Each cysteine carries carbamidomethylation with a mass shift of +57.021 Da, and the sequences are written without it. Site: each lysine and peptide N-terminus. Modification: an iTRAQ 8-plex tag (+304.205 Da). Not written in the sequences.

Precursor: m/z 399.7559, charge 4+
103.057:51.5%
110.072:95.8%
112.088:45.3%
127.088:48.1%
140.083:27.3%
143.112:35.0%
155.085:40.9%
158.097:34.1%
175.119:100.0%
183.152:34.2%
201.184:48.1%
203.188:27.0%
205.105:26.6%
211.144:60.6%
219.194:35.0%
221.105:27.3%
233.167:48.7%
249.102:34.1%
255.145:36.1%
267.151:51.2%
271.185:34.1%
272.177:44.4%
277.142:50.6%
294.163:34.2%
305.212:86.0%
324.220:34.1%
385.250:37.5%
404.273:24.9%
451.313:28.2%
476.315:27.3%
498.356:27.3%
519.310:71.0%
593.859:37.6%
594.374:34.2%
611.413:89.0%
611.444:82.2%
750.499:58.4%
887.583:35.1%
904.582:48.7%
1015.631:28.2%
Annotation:
m/z 175.12: y1
m/z 305.21: tag ion
m/z 519.31: b2
m/z 112.09: imm R-17
m/z 385.25: y3
m/z 255.15: y2-17
m/z 476.32: b3^2+
m/z 404.27: b1
Matches:
1. VDKFIIPR (0.99)
Mods: only the fixed ones | Calculated monoisotopic mass: 1595.0020 Da | Matched intensity: 24% | Bond coverage: 5 of 7 | Species: Felis catus | Observed mass: 1594.994 Da

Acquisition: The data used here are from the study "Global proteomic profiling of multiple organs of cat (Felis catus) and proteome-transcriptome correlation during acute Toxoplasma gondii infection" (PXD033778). Taxon: Felis catus. Experimental condition: time: 7 days post-infection. For digestion, trypsin was used. Which instrument? TripleTOF 5600.